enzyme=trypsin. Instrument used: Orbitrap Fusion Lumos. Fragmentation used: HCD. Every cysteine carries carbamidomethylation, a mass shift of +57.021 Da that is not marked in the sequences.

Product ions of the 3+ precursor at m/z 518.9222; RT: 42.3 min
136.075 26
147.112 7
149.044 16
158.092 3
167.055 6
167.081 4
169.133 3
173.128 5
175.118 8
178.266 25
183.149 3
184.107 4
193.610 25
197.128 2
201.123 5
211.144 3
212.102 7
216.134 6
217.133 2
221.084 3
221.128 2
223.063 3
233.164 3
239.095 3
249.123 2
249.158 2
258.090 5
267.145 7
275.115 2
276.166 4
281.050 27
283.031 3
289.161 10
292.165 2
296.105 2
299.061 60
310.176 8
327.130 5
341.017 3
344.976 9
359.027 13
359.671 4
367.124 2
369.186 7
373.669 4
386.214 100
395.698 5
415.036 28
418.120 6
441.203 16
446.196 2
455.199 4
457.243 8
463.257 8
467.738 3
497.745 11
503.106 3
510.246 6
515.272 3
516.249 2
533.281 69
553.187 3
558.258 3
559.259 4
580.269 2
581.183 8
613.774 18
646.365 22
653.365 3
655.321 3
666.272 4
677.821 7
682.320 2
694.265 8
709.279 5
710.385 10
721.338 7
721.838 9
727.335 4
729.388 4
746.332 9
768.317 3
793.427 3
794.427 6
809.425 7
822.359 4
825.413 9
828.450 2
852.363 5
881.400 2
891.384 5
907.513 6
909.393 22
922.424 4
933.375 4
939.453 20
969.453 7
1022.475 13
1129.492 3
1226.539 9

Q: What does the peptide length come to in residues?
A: Number of residues: 13.

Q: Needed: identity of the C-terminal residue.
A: Arginine (R).

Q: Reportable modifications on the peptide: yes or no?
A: No modification to report.

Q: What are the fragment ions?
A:
175.118 y1
289.161 y3
386.214 y4
193.610 y4++
533.281 y5
267.145 y5++
646.365 y6
809.425 y7
969.453 y8
1129.492 y9
1226.539 y10
613.774 y10++
677.821 y11++
721.338 y12++
201.123 b2
746.332 b6
373.669 b6++
909.393 b7
455.199 b7++
1022.475 b8
158.092 y1-NH3
369.186 y4-NH3
891.384 b7-H2O
446.196 b7-H2O++
173.128 a2
881.400 a7
212.102 PGG internal
216.134 SK internal
258.090 PC internal
418.120 PCC internal
581.183 PCCY internal
694.265 PCCYI internal
136.075 immonium Y
721.838 y12++ isotope

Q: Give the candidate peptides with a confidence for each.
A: LSKPCCYIFPGGR - firm

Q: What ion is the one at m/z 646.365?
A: What appears at m/z 646.365 is y6, namely the last 6 residues (IFPGGR), charge 1+.

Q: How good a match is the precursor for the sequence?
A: We calculate m/z 518.9234, so the error is -2.3 ppm.

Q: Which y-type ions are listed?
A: y1, y3, y4, y5, y6, y7, y8, y9, y10, y11 and y12.